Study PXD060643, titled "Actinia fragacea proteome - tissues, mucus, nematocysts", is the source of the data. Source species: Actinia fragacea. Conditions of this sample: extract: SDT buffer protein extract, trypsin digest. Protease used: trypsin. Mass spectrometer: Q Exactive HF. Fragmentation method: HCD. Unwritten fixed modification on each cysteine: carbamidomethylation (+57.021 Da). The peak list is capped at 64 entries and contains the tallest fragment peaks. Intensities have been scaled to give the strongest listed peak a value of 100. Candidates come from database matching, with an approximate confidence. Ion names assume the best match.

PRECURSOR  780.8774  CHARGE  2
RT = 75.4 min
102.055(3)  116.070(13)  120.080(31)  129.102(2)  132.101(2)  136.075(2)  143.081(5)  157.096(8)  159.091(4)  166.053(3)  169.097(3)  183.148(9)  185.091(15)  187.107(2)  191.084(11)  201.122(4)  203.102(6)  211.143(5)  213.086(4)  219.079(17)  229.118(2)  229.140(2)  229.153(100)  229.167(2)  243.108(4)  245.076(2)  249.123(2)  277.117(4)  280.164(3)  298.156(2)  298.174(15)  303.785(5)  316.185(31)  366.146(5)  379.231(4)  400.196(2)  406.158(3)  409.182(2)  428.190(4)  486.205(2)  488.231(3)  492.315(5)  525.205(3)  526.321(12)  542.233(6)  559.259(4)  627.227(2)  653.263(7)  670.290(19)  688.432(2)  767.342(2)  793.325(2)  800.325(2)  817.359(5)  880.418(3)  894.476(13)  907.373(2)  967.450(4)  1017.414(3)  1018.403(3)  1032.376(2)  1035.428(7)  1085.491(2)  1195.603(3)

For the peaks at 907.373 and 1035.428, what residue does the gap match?
The gap comes to 128.055. The residue that fits is glutamine (Q), residue mass 128.059.

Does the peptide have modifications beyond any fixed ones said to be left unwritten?
The answer is no.

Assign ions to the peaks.
| m/z | ion |
|---|---|
| 132.101 | y1+ |
| 229.153 | y2+ |
| 316.185 | y3+ |
| 526.321 | y5+ |
| 1195.603 | y11+ |
| 219.079 | b2+ |
| 366.146 | b3+ |
| 793.325 | b7+ |
| 907.373 | b8+ |
| 1035.428 | b9+ |
| 211.143 | y2-H2O+ |
| 298.174 | y3-H2O+ |
| 1017.414 | b9-H2O+ |
| 1018.403 | b9-NH3+ |
| 191.084 | a2+ |
| 157.096 | internal PS-CO |
| 185.091 | internal PS |
| 201.122 | internal IS |
| 243.108 | internal NQ |
| 428.190 | internal PSGW |
| 486.205 | internal GWNQ |
| 542.233 | internal PSGWN |
| 670.290 | internal PSGWNQ |
| 120.080 | F immonium |
| 159.091 | W immonium |

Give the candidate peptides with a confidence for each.
1) SMFPSGWNQPISPL, probability 99%

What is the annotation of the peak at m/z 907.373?
The m/z 907.373 peak is b8+, meaning the first 8 residues (SMFPSGWN), charge 1+.

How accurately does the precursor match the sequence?
The expected m/z is 780.8794, making the error -2.6 ppm.